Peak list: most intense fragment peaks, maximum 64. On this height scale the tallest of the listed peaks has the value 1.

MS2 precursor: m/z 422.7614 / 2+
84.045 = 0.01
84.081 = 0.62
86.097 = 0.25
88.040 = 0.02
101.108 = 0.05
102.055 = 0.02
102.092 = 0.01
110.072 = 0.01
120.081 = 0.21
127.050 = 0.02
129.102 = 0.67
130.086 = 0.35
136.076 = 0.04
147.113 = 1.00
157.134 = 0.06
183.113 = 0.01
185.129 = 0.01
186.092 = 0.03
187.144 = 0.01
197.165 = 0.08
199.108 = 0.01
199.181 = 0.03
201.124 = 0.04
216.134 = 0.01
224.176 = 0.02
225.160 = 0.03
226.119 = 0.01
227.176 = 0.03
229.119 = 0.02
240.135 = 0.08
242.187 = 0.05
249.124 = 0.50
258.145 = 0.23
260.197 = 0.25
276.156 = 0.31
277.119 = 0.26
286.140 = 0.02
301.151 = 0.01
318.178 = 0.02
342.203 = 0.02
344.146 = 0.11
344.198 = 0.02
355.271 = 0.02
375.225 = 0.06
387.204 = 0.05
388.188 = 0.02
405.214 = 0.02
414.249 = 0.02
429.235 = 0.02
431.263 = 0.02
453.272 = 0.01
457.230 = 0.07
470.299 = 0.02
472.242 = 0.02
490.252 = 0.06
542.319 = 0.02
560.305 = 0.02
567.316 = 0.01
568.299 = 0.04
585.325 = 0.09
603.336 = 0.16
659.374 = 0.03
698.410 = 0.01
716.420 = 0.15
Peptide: KLLN[Deamidated]DLK
ID confidence: 99%
PTMs: deamidation on N4
Chemical formula: C38H69N9O12
Calculated monoisotopic mass: 843.5066 Da
Precursor mass error: +2.0 ppm
Backbone bonds with an ion: 6 of 6
Precursor neutral mass: 843.508 Da
Residues whose order the peaks leave open: none
Assigned peaks: imm. K-NH3 (84.081), imm. L/I (86.097), imm. D (88.040), a(1) (101.108), y(1)-H2O (129.102), y(1)-NH3 (130.086), y(1) (147.113), int LL-CO (199.181), int LN[Deamidated]-CO (201.124), b(2)-H2O (224.176), b(2)-NH3 (225.160), int LL (227.176), int LN[Deamidated] (229.119), b(2) (242.187), y(2) (260.197), int LLN[Deamidated] (342.203), int LN[Deamidated]D (344.146), b(3) (355.271), y(3) (375.225), p-NH3++ (414.249), b(4)-NH3 (453.272), int LLN[Deamidated]D (457.230), b(4) (470.299), y(4)-H2O (472.242), y(4) (490.252), b(5)-H2O (567.316), b(5)-NH3 (568.299), b(5) (585.325), y(5) (603.336), b(6) (698.410), y(6) (716.420)

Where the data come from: The sample was sourced from Borreliella burgdorferi. Sample conditions: run type: fraction series; strain: B31-5A4; extract: total proteome, high pH reversed-phase fractionation; fraction: fraction 14.